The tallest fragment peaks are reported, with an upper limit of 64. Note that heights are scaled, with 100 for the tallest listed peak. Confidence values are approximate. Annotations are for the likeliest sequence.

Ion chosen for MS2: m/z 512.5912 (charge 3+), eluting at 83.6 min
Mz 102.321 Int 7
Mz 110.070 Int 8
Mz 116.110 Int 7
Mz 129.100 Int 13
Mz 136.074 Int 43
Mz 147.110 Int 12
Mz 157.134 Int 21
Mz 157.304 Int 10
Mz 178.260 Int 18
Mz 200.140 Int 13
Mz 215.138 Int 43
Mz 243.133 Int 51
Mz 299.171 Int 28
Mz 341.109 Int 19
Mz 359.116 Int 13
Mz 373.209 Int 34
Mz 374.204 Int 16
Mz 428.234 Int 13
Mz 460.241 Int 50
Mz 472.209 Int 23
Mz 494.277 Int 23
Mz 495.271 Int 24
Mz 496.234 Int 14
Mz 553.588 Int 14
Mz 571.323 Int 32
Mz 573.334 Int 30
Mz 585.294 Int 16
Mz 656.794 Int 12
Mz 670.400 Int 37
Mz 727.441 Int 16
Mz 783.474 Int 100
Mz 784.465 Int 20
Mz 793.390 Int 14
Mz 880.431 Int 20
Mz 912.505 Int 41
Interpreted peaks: y1 +K at 147.110, y3 +PE at 373.209, y4 +S at 460.241, y5 +L at 573.334, y8 +SGY at 880.431, b3 +EDN at 359.116, b4 +L at 472.209, b5 +I at 585.294, b3-H2O at 341.109, imm. Y at 136.074
Sequence: EDNLIASGYLSPEK (firm, 99%)
Modifications: none; Formula: C67H106N16O25; Monoisotopic mass: 1534.7515 Da

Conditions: Conditions of this sample: organism: Saccharomyces cerevisiae. The protease here was trypsin. How were the ions fragmented? By HCD.